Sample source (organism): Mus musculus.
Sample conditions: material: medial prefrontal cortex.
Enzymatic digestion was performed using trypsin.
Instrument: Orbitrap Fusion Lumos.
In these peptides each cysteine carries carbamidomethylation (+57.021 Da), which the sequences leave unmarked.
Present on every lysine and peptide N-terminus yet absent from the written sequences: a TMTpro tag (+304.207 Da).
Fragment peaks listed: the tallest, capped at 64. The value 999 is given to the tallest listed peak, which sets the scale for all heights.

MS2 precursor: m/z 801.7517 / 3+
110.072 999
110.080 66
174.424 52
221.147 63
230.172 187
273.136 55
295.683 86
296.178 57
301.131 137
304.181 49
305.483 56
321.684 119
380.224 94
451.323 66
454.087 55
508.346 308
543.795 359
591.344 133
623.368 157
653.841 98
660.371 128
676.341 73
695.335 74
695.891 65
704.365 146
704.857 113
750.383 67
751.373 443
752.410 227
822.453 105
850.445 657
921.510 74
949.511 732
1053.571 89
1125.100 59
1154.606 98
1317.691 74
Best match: GQTCVVHYTGMLEDGK
Assignment confidence: 99%
Modifications: only the fixed ones | Chemical formula: C91[13C]14H169N23[15N]4O32S2 | Calculated mass: 2402.2219 Da | Precursor error: +4.7 ppm | Intensity explained: 76% | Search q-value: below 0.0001 | Protein's organism: Mus musculus | Order taken from the database: G1-T3, M11-L12
Matched peaks:
mz,ion
110.07,imm(H)
949.51,b6
850.45,b5
751.37,b4
543.80,b7^2+
508.35,y2
752.41,y4
623.37,y3
704.37,b10^2+
301.13,int. HY
591.34,b3
822.45,a5
1154.61,y8
1053.57,y7
695.34,b10-H2O^2+
1317.69,y9
451.32,y1
273.14,int. HY-CO